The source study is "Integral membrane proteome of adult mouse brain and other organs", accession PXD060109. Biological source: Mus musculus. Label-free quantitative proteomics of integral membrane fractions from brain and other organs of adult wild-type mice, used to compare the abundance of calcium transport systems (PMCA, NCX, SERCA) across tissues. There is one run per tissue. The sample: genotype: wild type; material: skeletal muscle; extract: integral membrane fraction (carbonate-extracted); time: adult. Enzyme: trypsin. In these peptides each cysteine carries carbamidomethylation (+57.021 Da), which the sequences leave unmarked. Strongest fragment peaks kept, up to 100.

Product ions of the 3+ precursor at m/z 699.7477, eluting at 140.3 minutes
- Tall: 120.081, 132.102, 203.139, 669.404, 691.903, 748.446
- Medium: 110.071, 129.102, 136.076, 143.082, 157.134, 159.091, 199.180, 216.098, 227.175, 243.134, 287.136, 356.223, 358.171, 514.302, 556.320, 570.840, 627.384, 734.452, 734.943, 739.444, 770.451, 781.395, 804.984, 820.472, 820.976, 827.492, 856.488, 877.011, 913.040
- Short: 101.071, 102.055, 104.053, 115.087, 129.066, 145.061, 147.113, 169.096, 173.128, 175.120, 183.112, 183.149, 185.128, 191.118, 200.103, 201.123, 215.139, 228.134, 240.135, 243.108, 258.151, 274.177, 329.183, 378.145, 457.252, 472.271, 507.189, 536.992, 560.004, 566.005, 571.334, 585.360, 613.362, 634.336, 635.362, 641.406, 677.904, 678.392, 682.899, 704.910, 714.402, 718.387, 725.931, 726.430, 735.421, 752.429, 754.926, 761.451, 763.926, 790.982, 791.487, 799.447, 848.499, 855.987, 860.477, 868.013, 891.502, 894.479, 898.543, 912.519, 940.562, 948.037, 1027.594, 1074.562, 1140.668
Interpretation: TRQAVITKELIEIISGAAAL
Assignment confidence: near certain, 99%
Formula: C93H165N25O29
Explained intensity: 60%
Protein: ATP synthase F(1) complex subunit gamma, mitochondrial (Atp5f1c, Q91VR2)
Protein's organism: Mus musculus
Assignments: b13²⁺ = 748.446, b12²⁺ = 691.903, y2 = 203.139, b6 = 669.404, y1 = 132.102, b5 = 556.320, b7 = 770.451, b16²⁺ = 877.011, int(EL) = 243.134, int(AA) = 143.082, b10²⁺ = 570.840, b11²⁺ = 627.384, b13-H2O²⁺ = 739.444, int(SGA) = 216.098, b9²⁺ = 514.302, int(LI-CO) = 199.180, b14²⁺ = 804.984, int(LI) = 227.175, int(SGAA) = 287.136, b9 = 1027.594, b16-H2O²⁺ = 868.013, int(AA-CO) = 115.087, int(IT) = 215.139, int(IS-CO) = 173.128, b17²⁺ = 912.519, b10 = 1140.668, b4 = 457.252, b8 = 898.543, int(IS-H2O) = 183.112, immonium E = 102.055, int(IS) = 201.123, y2-H2O = 185.128, immonium Q = 101.071, b2 = 258.151, a6 = 641.406, b12-H2O²⁺ = 682.899, y3 = 274.177, b7-H2O = 752.429, int(SG) = 145.061, int(QA) = 200.103, b15²⁺ = 848.499, int(ISGA) = 329.183, b18²⁺ = 948.037, int(GA) = 129.066